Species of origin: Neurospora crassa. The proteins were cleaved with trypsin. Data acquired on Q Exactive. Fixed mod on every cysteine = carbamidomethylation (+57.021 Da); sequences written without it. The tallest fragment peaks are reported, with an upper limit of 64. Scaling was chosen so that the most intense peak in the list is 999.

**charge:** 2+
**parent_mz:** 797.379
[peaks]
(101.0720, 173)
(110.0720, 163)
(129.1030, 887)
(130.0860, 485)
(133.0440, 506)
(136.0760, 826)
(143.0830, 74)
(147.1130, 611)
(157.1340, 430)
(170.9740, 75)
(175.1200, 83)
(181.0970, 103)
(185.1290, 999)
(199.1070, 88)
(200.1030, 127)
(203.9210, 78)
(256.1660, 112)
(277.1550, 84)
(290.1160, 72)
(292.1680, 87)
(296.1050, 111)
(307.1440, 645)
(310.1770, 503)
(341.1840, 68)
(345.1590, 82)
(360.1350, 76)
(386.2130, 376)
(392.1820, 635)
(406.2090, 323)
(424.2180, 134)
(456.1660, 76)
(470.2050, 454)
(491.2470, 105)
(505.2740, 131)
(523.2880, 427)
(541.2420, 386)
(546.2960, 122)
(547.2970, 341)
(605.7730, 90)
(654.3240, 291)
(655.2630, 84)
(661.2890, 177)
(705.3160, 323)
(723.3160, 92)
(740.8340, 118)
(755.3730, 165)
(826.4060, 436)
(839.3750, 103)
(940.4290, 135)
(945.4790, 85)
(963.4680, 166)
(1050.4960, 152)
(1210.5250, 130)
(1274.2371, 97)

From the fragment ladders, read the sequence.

The precursor ion at m/z 797.379 carries charge 2+, so its neutral mass is 1592.743 Da.

y series, reading in from the C-terminus, initial value water plus a proton (19.018):
y1 147.1130: +128.0952 = K
y2 310.1770: +163.0640 = Y
y3 470.2050: +160.0280 = C(+57.02)
y4 541.2420: +71.0370 = A
y5 654.3240: +113.0820 = L/I
y6 755.3730: +101.0490 = T
y7 826.4060: +71.0330 = A
y8 963.4680: +137.0620 = H
y9 1050.4960: +87.0280 = S
y10 1210.5250: +160.0290 = C(+57.02)
Interval from the last y ion to the full peptide (MH+): 383.23 = residues not identified by this step

b ladder, starting at 1.007 for a proton, read from the N-terminus:
b2 185.1290: +184.1217 = tentatively A + L/I, order unknown
b3 256.1660: +71.0370 = A
b? 839.3750: +583.2090 = residues not identified by this step
b? 940.4290: +101.0540 = T

Joining the ladders at b 256.1660 and y 1210.5250: 128.07 = Q

Partial sequence: {184.1217}AQCSHATLACYK. Each L may be isoleucine.

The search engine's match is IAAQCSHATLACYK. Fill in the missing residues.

184.1217: IA, 184.121 by calculation
The peptide's calculated mass is 1592.744 Da.

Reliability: 99%
Ions assigned: {"185.1290": "b2", "129.1030": "y1-H2O", "136.0760": "imm Y", "147.1130": "y1", "133.0440": "imm C(cam)", "310.1770": "y2", "130.0860": "y1-NH3", "470.2050": "y3", "826.4060": "y7", "157.1340": "a2", "541.2420": "y4", "705.3160": "y12++", "654.3240": "y5", "661.2890": "y11-NH3++", "101.0720": "imm Q", "963.4680": "y8", "755.3730": "y6", "110.0720": "imm H", "1050.4960": "y9", "940.4290": "b9", "1210.5250": "y10", "200.1030": "int AQ", "740.8340": "y13++", "256.1660": "b3", "839.3750": "b8", "605.7730": "y10++", "945.4790": "y8-H2O", "345.1590": "int LAC", "360.1350": "int AQC", "456.1660": "int CSHA"}